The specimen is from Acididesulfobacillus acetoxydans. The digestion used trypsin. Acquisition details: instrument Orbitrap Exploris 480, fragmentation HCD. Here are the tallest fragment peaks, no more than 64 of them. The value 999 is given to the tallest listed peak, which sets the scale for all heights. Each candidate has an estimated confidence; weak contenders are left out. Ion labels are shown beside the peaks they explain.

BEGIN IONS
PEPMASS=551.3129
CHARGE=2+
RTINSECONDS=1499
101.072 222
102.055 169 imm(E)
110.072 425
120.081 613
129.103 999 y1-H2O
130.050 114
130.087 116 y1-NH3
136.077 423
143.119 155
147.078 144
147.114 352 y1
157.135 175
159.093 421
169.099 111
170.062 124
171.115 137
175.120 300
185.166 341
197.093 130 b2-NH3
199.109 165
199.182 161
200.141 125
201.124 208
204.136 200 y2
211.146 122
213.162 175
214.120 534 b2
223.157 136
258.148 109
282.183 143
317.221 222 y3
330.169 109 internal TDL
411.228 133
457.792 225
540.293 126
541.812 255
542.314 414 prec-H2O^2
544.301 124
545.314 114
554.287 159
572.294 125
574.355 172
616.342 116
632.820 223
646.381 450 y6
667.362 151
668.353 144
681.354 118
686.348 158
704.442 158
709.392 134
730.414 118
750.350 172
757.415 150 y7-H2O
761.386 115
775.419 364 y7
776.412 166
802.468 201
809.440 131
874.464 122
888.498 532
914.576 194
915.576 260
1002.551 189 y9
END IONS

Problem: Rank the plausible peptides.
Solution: VNLETDLIGK
ID confidence: confident, 99%

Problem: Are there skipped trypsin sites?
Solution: Missed sites: 0.

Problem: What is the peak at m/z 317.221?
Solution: The ion at m/z 317.221 is y3, corresponding to the last 3 residues (IGK), charge 1+.

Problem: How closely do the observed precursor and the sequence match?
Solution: The expected m/z is 551.3111, making the error +3.2 ppm.

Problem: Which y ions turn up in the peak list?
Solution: y1, y2, y3, y6, y7 and y9.